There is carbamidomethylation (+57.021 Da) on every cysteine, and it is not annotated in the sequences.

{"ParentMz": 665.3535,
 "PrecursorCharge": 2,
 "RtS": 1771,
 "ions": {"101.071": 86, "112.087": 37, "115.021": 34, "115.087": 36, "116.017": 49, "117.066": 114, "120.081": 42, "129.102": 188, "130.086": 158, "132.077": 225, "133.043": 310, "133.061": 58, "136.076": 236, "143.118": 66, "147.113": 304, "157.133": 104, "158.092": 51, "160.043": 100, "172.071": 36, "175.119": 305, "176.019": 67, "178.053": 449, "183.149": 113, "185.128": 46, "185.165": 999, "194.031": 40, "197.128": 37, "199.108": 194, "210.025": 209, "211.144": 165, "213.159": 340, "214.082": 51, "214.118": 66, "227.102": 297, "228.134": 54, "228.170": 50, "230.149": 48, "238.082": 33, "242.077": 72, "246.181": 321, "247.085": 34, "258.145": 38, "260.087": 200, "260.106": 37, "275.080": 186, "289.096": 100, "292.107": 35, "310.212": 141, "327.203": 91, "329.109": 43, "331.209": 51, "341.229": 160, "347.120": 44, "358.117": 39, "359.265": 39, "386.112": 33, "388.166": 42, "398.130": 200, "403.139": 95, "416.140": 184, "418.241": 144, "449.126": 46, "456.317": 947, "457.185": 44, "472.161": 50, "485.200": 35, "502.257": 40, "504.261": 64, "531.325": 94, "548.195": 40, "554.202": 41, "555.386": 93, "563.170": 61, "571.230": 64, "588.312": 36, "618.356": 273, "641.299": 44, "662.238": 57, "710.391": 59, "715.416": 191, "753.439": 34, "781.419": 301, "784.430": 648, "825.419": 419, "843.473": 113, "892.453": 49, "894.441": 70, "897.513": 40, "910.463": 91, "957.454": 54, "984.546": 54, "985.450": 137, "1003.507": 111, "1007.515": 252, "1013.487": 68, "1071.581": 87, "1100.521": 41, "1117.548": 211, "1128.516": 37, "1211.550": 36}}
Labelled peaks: 147.11 is y1, 246.18 is y2, 359.27 is y3, 456.32 is y4, 555.39 is y5, 715.42 is y6, 843.47 is y7, 1003.51 is y8, 502.26 is y8²⁺, 1117.55 is y9, 213.16 is b2, 327.20 is b3, 129.10 is y1-H2O, 130.09 is y1-NH3, 228.17 is y2-H2O, 1100.52 is y9-NH3, 185.17 is a2, 310.21 is internal-VPI, 388.17 is internal-QCV, 403.14 is internal-NCQ, 449.13 is internal-CQC, 548.20 is internal-CQCV, 563.17 is internal-NCQC, 101.07 is immonium Q, 133.04 is immonium C(cam)
Leading candidate: LVNCQCVPIVK
Certainty: 99%
Calculated monoisotopic mass: 1328.6945 Da; Precursor error: -1.5 ppm
Another precursor seems to contribute: AIRPTGGGDCPEYSLSGVR/3 at m/z 664.66, with 175.12 is y1, 185.13 is b2, 331.21 is y3, 341.23 is b3, 418.24 is y4, 531.33 is y5, 618.36 is y6, 710.39 is b8, 781.42 is y7, 825.42 is b9, 910.46 is y8, 985.45 is b10, 1007.52 is y9, 1211.55 is b12

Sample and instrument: The biological material was derived from Macrostomum lignano. The sample: strain: DV1; material: adhesive footprints. Proteins were digested with trypsin. Instrument: Q Exactive, HCD.